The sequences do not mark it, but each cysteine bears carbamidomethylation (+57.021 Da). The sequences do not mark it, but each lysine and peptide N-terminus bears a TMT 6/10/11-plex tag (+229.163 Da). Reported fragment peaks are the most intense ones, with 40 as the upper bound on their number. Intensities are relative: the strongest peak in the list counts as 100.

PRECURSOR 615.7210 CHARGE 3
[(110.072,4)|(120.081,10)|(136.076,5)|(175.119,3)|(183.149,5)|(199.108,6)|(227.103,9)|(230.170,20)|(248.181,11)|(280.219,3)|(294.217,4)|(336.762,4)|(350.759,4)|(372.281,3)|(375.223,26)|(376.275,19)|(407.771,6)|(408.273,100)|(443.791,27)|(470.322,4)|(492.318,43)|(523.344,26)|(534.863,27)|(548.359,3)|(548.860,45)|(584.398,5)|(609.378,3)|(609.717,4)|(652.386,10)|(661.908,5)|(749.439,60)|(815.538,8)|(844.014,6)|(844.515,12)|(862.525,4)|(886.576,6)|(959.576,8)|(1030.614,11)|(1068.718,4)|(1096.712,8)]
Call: KIDAPLPEFK
P(correct): 0.99
Modified residues: only the fixed ones
Monoisotopic mass: 1844.1380 Da
Precursor error: +1.7 ppm
Backbone bonds with an ion: 9 of 9
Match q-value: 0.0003
Protein match: PPM-type phosphatase domain-containing protein (E8L03_11380, A0ABX6NHG9)
Taxon: Oceanidesulfovibrio marinus
Precursor neutral mass: 1844.141 Da
Stretches of unproven order: none
Ions assigned:
- imm(F), 120.081
- int PE-CO, 199.108
- int PE, 227.103
- whole tag, 230.170
- b1++, 294.217
- b2++, 350.759
- y4++, 375.223
- y1+, 376.275
- b3++, 408.273
- b4++, 443.791
- b5++, 492.318
- y2+, 523.344
- b6++, 548.860
- p-H2O+++, 609.717
- y3+, 652.386
- b8++, 661.908
- y4+, 749.439
- b3+, 815.538
- y5-H2O+, 844.515
- y5+, 862.525
- b4+, 886.576
- y6+, 959.576
- y7+, 1030.614
- a6+, 1068.718
- b6+, 1096.712

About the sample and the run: Sample from Oceanidesulfovibrio marinus. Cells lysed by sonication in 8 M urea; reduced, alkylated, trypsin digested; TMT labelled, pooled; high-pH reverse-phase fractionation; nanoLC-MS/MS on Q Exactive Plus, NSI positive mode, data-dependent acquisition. The sample: run type: fraction series; strain: CS1; material: cells. Proteins were cut into peptides with trypsin. Which instrument and fragmentation? Q Exactive Plus and HCD.